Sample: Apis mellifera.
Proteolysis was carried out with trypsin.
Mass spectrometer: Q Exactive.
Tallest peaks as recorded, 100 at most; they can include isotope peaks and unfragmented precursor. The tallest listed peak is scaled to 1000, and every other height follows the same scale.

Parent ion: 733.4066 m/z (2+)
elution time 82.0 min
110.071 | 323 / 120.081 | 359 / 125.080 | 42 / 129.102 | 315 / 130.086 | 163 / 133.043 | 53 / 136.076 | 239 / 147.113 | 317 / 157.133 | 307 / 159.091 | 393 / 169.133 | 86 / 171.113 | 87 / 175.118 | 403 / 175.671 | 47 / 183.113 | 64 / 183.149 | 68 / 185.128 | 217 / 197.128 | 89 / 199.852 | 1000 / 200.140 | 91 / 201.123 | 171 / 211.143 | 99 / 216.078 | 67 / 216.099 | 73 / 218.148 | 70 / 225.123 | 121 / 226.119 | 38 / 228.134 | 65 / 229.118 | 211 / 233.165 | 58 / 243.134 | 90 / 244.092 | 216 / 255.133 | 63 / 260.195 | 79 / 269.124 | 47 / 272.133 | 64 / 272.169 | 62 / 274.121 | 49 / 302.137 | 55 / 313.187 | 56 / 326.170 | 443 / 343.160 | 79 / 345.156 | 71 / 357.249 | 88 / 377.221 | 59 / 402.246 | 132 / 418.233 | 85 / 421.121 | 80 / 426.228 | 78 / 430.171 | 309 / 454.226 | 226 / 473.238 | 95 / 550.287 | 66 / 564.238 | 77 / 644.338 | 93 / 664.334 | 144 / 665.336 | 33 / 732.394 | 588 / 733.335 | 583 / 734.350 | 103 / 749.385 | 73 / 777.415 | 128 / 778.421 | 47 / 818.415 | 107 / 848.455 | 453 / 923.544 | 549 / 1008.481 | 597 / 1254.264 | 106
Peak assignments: y1 +K 147.113 | y2 +I 260.195 | y3 +P 357.249 | y8 923.544 | b2 +NE 244.092 | b3 +W 430.171 | y1-H2O 129.102 | y1-NH3 130.086 | a2 216.099 | int IPEN 454.226 | imm(W) 159.091
Ranked matches:
- NEWIPENILPIK, 99%
PTMs: none
Elemental formula: C69H108N16O19
Calculated mass: 1464.7977 Da
Backbone bonds with an ion: 6 of 11
Species: Apis mellifera